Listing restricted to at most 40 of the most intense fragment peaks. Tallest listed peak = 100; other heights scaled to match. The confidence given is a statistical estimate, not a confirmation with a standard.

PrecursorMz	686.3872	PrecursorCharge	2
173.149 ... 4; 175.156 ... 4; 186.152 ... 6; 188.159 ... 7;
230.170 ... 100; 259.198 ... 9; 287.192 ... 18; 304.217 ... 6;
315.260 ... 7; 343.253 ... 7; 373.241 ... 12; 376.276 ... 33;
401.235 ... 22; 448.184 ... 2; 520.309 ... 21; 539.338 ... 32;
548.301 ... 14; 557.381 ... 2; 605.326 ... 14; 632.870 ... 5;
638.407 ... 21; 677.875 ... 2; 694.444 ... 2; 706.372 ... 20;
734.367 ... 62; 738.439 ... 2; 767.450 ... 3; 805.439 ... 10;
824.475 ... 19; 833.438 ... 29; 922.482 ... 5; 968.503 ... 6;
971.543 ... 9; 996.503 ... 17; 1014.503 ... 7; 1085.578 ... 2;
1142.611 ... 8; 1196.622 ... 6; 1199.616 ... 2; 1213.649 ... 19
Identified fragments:
mz,ion
230.170,cleaved tag
259.198,a1
287.192,b1
373.241,a2
376.276,y1
401.235,b2
448.184,internal NFGE
520.309,a3
539.338,y2
548.301,b3
605.326,b4
638.407,y3
677.875,prec-NH3++
706.372,a5
734.367,b5
767.450,y4
805.439,a6
824.475,y5
833.438,b6
968.503,a7
971.543,y6
996.503,b7
1085.578,y7
Ranked matches:
- (tmt)-GNFGEVYK(tmt) (99%)
Mods: a TMT 6/10/11-plex tag on the N-terminus and a TMT 6/10/11-plex tag on K8 | Formula: C58[13C]8H100N12[15N]2O17 | Calculated monoisotopic mass: 1370.7600 Da | Bond coverage: 7 of 7 | Species: Homo sapiens | Precursor neutral mass: 1370.760 Da | Stretches of unproven order: none

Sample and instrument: Sample: Homo sapiens. The sample: material: lysate mix of HEK293, K-562, HepG2 cells and placenta; method: kinobeads pull-down, TMT labelled. Enzymatic digestion was performed using trypsin.